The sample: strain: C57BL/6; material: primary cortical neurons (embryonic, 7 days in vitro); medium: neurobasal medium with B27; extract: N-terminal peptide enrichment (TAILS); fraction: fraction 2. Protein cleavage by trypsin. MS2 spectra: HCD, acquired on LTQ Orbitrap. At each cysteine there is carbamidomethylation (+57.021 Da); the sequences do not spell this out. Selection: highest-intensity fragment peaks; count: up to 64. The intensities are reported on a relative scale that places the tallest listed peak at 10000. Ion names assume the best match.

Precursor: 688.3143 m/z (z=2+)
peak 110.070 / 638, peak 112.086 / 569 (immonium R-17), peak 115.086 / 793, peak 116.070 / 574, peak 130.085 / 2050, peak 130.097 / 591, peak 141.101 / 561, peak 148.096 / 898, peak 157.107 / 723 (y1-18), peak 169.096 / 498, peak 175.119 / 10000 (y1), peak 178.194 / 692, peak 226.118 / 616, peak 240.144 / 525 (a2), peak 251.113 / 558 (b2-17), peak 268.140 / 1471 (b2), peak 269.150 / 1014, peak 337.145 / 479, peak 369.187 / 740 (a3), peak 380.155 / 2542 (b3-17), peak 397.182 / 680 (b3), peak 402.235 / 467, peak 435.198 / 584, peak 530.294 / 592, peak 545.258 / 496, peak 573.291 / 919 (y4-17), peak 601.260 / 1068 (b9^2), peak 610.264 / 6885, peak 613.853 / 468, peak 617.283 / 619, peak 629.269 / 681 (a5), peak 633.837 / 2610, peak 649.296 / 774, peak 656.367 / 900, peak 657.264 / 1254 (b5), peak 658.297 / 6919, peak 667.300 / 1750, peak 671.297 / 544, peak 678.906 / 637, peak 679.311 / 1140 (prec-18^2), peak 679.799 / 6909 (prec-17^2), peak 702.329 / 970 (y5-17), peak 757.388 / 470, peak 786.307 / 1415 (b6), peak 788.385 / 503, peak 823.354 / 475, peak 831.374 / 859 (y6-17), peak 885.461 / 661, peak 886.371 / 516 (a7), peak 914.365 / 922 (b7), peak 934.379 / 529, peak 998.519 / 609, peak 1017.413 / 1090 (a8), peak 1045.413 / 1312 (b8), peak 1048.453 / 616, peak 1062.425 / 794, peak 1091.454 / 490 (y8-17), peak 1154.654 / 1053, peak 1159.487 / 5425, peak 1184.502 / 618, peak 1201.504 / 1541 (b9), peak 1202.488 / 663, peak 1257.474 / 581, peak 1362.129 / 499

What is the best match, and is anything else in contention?
1. (pyro)-QREMEEQMRR, probability 99%

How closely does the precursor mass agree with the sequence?
The computed m/z is 688.3139; the error is therefore +0.6 ppm.

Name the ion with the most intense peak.
It is y1 at m/z 175.119: the last residue (R), charge 1+.

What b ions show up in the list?
b2, b3, b5, b6, b7, b8 and b9.